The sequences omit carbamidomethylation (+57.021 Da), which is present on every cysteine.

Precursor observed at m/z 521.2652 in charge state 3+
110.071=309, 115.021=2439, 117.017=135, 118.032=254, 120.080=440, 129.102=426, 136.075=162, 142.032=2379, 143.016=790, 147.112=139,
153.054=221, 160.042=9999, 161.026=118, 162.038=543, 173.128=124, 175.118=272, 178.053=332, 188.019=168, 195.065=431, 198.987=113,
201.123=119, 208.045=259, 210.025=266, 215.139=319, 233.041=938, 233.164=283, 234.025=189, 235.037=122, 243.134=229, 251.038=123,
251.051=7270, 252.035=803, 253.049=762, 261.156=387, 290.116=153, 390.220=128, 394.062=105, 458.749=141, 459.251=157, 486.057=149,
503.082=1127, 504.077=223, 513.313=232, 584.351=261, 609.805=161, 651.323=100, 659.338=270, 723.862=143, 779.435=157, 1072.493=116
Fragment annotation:
175.118 → y1
1072.493 → y10
651.323 → y12²⁺
261.156 → b2
233.164 → a2
120.080 → imm. F
Sequence: FITKLDEEGGPEAR, probability 0.30; alternatively FLTKLDEEGGPEAR, probability 0.30
These differ only by I and L, which have the same mass.
Neutral mass: 1560.774 Da

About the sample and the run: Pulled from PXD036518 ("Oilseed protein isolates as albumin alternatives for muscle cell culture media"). Conditions of this sample: organism: Brassica napus; material: rapeseed protein isolate; extract: alkaline extraction, acid precipitation, soluble at pH 7.2, ultrafiltration 3 kDa. The digest was prepared with trypsin. Data were collected with HCD fragmentation on Orbitrap Exploris 480.